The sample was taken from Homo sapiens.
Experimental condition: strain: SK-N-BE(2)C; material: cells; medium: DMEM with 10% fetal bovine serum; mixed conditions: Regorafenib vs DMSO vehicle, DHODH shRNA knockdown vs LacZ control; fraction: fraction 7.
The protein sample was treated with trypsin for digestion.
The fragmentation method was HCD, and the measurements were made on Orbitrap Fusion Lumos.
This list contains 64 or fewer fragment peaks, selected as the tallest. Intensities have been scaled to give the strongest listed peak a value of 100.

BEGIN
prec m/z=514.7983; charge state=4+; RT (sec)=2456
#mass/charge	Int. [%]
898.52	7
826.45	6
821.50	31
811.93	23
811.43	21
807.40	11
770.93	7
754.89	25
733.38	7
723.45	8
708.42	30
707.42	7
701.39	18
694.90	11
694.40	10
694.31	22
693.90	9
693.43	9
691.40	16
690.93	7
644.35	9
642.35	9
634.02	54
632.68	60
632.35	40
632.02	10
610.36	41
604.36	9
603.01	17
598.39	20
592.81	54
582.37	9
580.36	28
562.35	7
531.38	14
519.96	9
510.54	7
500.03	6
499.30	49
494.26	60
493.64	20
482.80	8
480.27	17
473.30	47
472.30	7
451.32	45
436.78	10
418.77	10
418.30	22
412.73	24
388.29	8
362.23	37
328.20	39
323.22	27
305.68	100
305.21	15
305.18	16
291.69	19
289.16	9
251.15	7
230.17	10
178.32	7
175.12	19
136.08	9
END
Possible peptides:
#1 [+304.2071]-LLGQRPGPYDRPIGGR (confidence 99%)
Mods: a TMTpro tag on the N-terminus | Precursor error: -1.0 ppm | Cleavages seen: 8 of 15 | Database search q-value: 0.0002 | Protein: Heterogeneous nuclear ribonucleoprotein H3 (HNRNPH3, P31942) | Location: 106-121 | Organism: Homo sapiens | Measured neutral mass: 2055.164 Da | Order not shown by the fragments: G3-R5, P6-P8, Y9-D10, P12-I13
Explained peaks:
m/z 136.08: imm Y
m/z 175.12: y1
m/z 289.16: y3
m/z 305.21: cleaved tag
m/z 328.20: y6^2
m/z 418.30: b1
m/z 436.78: b5^2
m/z 499.30: y5
m/z 510.54: prec-NH3^4
m/z 519.96: b11^3
m/z 531.38: b2
m/z 562.35: b8^2
m/z 592.81: y11^2
m/z 701.39: b10^2
m/z 754.89: y14-NH3^2
m/z 770.93: b11-NH3^2
m/z 811.43: y15-NH3^2
m/z 811.93: y15-NH3^2+i